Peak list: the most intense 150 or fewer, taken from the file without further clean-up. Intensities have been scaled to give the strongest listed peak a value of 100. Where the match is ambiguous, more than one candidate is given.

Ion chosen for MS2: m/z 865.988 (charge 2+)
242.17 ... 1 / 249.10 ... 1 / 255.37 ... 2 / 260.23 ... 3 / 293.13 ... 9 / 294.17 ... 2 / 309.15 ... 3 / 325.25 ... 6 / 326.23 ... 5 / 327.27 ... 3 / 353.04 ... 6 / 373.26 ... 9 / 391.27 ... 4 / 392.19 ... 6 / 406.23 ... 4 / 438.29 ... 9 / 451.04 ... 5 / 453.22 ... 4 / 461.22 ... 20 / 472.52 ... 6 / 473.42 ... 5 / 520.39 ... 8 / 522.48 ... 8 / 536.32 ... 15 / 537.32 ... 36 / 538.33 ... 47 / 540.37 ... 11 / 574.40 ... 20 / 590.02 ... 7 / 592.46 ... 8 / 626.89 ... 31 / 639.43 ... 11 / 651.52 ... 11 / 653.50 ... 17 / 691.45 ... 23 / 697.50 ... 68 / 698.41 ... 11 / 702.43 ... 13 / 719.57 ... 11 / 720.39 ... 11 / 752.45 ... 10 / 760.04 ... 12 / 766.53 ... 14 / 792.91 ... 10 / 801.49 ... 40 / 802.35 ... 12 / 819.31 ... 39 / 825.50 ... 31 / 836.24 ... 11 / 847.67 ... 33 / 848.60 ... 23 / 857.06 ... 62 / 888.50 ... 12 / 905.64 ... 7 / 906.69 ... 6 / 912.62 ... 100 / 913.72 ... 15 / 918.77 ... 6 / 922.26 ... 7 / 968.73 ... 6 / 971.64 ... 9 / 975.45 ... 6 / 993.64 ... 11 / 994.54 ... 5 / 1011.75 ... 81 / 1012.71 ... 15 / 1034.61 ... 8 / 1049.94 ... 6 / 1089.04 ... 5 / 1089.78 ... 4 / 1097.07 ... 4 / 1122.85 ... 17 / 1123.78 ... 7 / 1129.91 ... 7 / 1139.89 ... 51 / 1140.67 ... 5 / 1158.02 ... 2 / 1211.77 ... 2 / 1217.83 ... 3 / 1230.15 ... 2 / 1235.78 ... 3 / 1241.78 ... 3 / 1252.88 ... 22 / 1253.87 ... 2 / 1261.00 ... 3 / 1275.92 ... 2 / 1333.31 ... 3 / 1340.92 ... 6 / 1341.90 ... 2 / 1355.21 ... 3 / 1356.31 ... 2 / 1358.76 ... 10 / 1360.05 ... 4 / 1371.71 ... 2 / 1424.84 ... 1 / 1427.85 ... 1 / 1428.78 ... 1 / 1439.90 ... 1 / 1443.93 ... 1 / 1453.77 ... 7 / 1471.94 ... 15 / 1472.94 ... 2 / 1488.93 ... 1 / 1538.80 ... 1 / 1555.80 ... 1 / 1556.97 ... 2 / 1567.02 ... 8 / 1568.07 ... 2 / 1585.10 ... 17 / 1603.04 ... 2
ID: EGYELQVSKPQVIIK
Probability: 0.99
Competing matches: none
Mods: none; Calculated monoisotopic mass: 1729.9614 Da; Backbone bonds with an ion: 10 of 14; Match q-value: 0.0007
Fragment ions: 260.23 [y2] | 373.26 [y3] | 461.22 [b4-H2O] | 472.52 [y4] | 574.40 [b5-H2O] | 592.46 [b5] | 626.89 [y11++] | 691.45 [y12++] | 697.50 [y6] | 698.41 [y6 isotope] | 702.43 [b6-H2O] | 801.49 [y14++ or b7-H2O] | 819.31 [b7] | 825.50 [y7] | 857.06 [parent-H2O++] | 888.50 [b8-H2O] | 912.62 [y8] | 913.72 [y8 isotope] | 993.64 [y9-H2O] | 994.54 [y9-H2O isotope] | 1011.75 [y9] | 1012.71 [y9 isotope] | 1034.61 [b9] | 1122.85 [y10-NH3] | 1123.78 [y10-NH3 isotope] | 1139.89 [y10] | 1235.78 [y11-NH3] | 1241.78 [b11-H2O] | 1252.88 [y11] | 1253.87 [y11 isotope] | 1340.92 [b12-H2O] | 1341.90 [b12-H2O isotope] | 1358.76 [b12] | 1453.77 [b13-H2O] | 1471.94 [b13] | 1472.94 [b13 isotope] | 1556.97 [a14] | 1567.02 [b14-H2O] | 1568.07 [b14-H2O isotope] | 1585.10 [b14 or y14-NH3]

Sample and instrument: Organism: Staphylococcus aureus subsp. aureus str. Newman. Sample conditions: strain: Newman; material: cells; medium: chemically defined medium without methionine; treatment: methionine addition after methionine deprivation; dose: 10 mM methionine. The protein sample was treated with trypsin for digestion. Low-resolution MS/MS; allow 0.5 m/z on fragment masses.